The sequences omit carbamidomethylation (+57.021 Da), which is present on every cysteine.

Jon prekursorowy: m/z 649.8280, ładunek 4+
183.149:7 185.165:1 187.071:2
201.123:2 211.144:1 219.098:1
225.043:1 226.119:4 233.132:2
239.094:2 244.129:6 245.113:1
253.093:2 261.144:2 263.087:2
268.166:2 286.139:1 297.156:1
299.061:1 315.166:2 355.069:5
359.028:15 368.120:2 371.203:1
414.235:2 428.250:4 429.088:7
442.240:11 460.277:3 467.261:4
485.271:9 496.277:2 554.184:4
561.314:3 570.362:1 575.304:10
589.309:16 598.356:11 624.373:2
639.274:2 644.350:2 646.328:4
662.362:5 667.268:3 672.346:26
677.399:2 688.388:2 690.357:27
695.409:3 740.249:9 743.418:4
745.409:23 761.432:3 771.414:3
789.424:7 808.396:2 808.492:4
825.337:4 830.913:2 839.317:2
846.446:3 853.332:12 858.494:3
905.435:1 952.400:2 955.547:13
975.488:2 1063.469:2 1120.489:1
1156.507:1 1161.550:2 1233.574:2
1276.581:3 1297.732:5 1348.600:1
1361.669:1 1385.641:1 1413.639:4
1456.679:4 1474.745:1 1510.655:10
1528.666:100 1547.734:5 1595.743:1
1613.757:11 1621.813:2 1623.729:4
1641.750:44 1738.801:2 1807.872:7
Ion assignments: 261.144: y(2) +LE; 460.277: y(4) +KA; 575.304: y(5) +D; 688.388: y(6) +I; 745.409: y(7) +G; 858.494: y(8) +I; 955.547: y(9) +P; 1621.813: y(15); 1807.872: y(17) +GE; 371.203: b(3) +RDV; 442.240: b(4) +A; 589.309: b(5) +F; 690.357: b(6) +T; 789.424: b(7) +V; 846.446: b(8) +G; 975.488: b(9) +E; 1161.550: b(11) +GE; 1276.581: b(12) +D; 1413.639: b(13) +H; 1528.666: b(14) +D; 1641.750: b(15) +I; 1738.801: b(16) +P; 672.346: b(6)-H2O; 771.414: b(7)-H2O; 1510.655: b(14)-H2O; 1623.729: b(15)-H2O; 561.314: a(5); 662.362: a(6); 761.432: a(7); 1385.641: a(13); 1613.757: a(15); 183.149: internal-IP-CO; 187.071: internal-GE; 201.123: internal-TV; 211.144: internal-IP; 244.129: internal-DK; 253.093: internal-DH; 268.166: internal-PIG; 286.139: internal-DVA; 315.166: internal-DKA; 368.120: internal-DHD; 414.235: internal-GIDK; 428.250: internal-IDKA; 496.277: internal-PIGID; 624.373: internal-PIGIDK
First choice: RDVAFTVGEGEDHDIPIGIDKALE (prob. 99%)
Calculated mass: 2595.2817 Da | Precursor error: +0.5 ppm | Bonds covered: 18 of 23 | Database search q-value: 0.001 | Protein match: Peptidyl-prolyl cis-trans isomerase FKBP5 (FKBP5, Q13451) | Protein positions: 184-207 | Protein's organism: Homo sapiens | Measured neutral mass: 2595.283 Da | Order not fixed by the main ion series: R1-V3, G10-E11, K21-A22, L23-E24

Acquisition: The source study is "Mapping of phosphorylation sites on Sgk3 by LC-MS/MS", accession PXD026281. Sampled organism(s): Homo sapiens. Affinity- and ion-exchange-purified Sgk3 was reduced, alkylated with iodoacetamide, digested with GluC in urea/ammonium bicarbonate, and desalted on C18 stagetips. Nano-LC on a C18 column with a 60 min gradient, then data-dependent HCD on a Q Exactive HF or HF-X. Sample conditions: strain: HEK 293T cells (expression host); material: purified recombinant Sgk3 protein; extract: GluC digest. Protease used: Glu-C. The software merged each recognised isotope cluster into one peak at charge 1.